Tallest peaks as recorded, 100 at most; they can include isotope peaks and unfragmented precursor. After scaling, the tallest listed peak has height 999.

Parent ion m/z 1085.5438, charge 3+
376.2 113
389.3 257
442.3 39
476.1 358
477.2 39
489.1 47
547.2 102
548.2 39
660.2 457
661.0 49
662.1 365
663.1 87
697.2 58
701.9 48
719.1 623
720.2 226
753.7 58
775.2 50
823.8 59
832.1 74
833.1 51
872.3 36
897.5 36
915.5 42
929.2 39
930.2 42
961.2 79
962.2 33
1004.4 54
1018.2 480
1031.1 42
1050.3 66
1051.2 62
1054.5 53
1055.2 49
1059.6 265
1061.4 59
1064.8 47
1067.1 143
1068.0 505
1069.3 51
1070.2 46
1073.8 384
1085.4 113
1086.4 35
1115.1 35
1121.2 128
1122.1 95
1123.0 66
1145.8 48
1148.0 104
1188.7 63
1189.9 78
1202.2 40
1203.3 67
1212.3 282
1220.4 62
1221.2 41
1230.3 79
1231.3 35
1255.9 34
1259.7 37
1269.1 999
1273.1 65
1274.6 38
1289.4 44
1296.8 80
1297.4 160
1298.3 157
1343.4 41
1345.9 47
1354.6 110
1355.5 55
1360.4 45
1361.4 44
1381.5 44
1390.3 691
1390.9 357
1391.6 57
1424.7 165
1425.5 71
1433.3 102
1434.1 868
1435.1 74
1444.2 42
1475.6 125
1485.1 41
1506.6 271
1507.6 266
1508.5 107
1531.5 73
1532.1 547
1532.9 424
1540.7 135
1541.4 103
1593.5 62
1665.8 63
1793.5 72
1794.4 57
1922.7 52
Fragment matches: [(389.3, "y3 +TLR"), (476.1, "y4 +S"), (547.2, "y5 +A"), (662.1, "y6 +D"), (719.1, "y7 +G"), (1220.4, "y11"), (442.3, "b2 +(tmt)-VL"), (1230.3, "b9"), (1506.6, "b11 +YI"), (1593.5, "b12 +S"), (1018.2, "b16++"), (1068.0, "b17++ +V"), (1148.0, "b18++ +C(cam)"), (1269.1, "b20++ +EI"), (1297.4, "b21++ +G"), (1354.6, "b22++ +D"), (1390.3, "b23++ +A"), (1434.1, "b24++ +S"), (1540.7, "b26++ +TL"), (1424.7, "b24-H2O++"), (1121.2, "y20++ or y10"), (1212.3, "b19++ or b9-H2O"), (1475.6, "b25-H2O++ or b25-NH3++"), (477.2, "y4 iso1"), (548.2, "y5 iso1"), (663.1, "y6 iso1"), (720.2, "y7 iso1"), (1231.3, "b9 iso1"), (1507.6, "b11 iso1")]
Candidate: (tmt)-VLC(cam)SPVESEYISAEQIVC(cam)EIGDASTLR (prob. 99%)
Elemental formula: C136[13C]4H229N34[15N]O49S2 | Precursor error: +1.4 ppm | Share of listed intensity explained: 55% | Backbone bonds with an ion: 13 of 26 | Source protein: Plexin-A1 (Plxna1, P70206) | Residues: 903-929 | Species: Mus musculus

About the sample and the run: The analysed material came from Mus musculus. Protease: trypsin. Fragmented using CID. Fragment masses are of low resolution, good to about 0.5 m/z.